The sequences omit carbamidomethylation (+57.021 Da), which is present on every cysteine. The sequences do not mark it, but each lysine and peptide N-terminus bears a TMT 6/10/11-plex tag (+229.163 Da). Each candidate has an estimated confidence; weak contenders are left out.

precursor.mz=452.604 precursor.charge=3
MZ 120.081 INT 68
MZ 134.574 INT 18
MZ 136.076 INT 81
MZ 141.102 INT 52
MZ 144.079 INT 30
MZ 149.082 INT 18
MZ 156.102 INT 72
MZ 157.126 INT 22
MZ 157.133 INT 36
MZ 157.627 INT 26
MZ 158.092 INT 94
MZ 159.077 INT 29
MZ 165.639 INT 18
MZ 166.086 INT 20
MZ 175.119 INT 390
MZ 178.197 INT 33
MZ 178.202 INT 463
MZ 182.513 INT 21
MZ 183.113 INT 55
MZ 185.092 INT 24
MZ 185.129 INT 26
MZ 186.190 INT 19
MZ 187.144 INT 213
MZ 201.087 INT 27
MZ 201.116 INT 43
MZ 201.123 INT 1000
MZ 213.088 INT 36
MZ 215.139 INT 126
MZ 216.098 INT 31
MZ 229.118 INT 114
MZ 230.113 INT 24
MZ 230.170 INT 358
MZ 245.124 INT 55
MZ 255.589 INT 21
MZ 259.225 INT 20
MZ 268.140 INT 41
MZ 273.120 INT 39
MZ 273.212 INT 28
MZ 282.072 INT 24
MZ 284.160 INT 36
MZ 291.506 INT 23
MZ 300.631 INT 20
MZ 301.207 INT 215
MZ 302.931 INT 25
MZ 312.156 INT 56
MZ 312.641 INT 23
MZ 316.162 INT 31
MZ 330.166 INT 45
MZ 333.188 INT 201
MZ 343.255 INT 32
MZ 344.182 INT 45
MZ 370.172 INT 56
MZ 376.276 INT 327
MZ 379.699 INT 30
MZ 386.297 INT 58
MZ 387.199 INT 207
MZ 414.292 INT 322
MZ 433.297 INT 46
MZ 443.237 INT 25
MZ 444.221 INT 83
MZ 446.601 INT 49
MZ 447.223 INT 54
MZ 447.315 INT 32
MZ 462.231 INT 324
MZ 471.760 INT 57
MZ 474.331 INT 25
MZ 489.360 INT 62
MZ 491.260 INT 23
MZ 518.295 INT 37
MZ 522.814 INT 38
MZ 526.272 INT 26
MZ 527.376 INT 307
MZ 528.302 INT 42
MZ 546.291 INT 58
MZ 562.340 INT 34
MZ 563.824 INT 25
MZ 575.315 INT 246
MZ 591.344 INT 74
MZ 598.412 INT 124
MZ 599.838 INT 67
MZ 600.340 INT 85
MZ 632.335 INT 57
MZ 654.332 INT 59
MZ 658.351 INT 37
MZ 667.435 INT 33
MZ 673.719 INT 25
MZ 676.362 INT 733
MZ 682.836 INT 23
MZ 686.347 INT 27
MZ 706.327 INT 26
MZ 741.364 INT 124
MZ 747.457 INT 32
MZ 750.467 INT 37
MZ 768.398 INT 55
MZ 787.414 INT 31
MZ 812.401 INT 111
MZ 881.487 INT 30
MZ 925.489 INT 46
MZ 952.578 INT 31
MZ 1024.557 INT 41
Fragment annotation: 175.119 is y1+ +R | 387.199 is y3+ +PD | 379.699 is y6++ +SQR | 471.760 is y8++ +LA | 528.302 is y9++ +I | 301.207 is b1+ +A | 414.292 is b2+ +I | 527.376 is b3+ +L | 598.412 is b4+ +A | 591.344 is b9++ | 158.092 is y1-NH3+ | 273.120 is y2-NH3+ | 370.172 is y3-NH3+ | 526.272 is y4-NH3+ | 654.332 is y5-NH3+ | 741.364 is y6-NH3+ | 812.401 is y7-NH3+ | 925.489 is y8-NH3+ | 667.435 is b5-H2O+ | 952.578 is b7-NH3+ | 273.212 is a1+ | 386.297 is a2+ | 446.601 is precursor-H2O+++ | 443.237 is internal ASQR | 230.170 is whole tag
Best candidate: AILASQRPDR
Est. probability: 99%
Bond coverage: 6 of 9 | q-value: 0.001 | Protein: Spatacsin (Spg11, Q3UHA3) | Protein positions: 2009-2018 | Protein's organism: Mus musculus | Measured neutral mass: 1354.790 Da | Order not fixed by the main ion series: S5-R7, P8-D9

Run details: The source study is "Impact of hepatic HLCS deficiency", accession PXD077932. The sample analysed here came from Mus musculus. Conditions of this sample: run type: fraction series; material: liver; genotype: Hlcs floxed; time: 24 h fasted; tmt mix: eGFP-injected control and iCre-injected Hlcs liver knockout; fraction: 6. Protease used: trypsin. Precursors were fragmented using HCD; instrument: Orbitrap Fusion Lumos.